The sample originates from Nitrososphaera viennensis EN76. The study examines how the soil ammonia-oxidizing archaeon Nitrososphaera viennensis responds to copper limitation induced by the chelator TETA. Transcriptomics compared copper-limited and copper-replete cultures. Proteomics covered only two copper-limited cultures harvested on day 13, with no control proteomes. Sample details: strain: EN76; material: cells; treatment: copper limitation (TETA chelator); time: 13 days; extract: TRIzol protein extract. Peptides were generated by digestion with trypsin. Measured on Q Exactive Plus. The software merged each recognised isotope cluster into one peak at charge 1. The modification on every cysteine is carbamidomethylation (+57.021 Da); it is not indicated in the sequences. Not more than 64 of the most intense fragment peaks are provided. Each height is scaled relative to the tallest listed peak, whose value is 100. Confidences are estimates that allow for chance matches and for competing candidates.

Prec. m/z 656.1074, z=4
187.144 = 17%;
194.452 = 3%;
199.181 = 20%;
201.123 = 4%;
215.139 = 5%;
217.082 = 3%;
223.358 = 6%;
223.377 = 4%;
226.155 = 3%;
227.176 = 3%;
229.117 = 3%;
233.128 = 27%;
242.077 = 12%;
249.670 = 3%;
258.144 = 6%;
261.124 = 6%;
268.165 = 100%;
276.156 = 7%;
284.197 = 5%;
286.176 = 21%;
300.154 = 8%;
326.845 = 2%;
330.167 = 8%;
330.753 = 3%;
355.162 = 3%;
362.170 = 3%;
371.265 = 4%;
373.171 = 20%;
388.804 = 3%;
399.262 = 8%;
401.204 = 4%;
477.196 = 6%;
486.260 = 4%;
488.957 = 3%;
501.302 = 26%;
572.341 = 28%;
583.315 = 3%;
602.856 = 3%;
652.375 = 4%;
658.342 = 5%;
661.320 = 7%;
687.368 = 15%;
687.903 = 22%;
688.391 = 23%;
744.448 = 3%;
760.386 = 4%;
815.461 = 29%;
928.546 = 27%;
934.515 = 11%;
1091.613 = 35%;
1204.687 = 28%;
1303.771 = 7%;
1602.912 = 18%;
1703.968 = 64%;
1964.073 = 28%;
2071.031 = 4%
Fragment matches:
* 276.156 = y2
* 501.302 = y4
* 572.341 = y5
* 687.368 = y6
* 815.461 = y7
* 928.546 = y8
* 1091.613 = y9
* 1204.687 = y10
* 602.856 = y10(2+)
* 1303.771 = y11
* 687.903 = y12(2+)
* 744.448 = y13(2+)
* 1602.912 = y14
* 1703.968 = y15
* 1964.073 = y17
* 286.176 = b3
* 399.262 = b4
* 658.342 = b7
* 258.144 = y2-H2O
* 268.165 = b3-H2O
* 371.265 = a4
* 187.144 = internal TI-CO
* 199.181 = internal IL-CO
* 201.123 = internal DL-CO
* 215.139 = internal TI
* 217.082 = internal TD
* 226.155 = internal PK
* 227.176 = internal IL
* 229.117 = internal DL
* 233.128 = internal PY-CO
* 261.124 = internal PY
* 284.197 = internal ILG
* 300.154 = internal DLA
* 330.167 = internal TDL
* 362.170 = internal PYT
* 373.171 = internal LGSD
* 401.204 = internal TDLA
* 477.196 = internal DPYT
* 661.320 = internal PYTDLA
Match: ATILGSDPYTDLAVLYIKDAPKEK
ID confidence: 99%
Mods: none
Formula: C120H193N27O38
Bonds covered: 16 of 23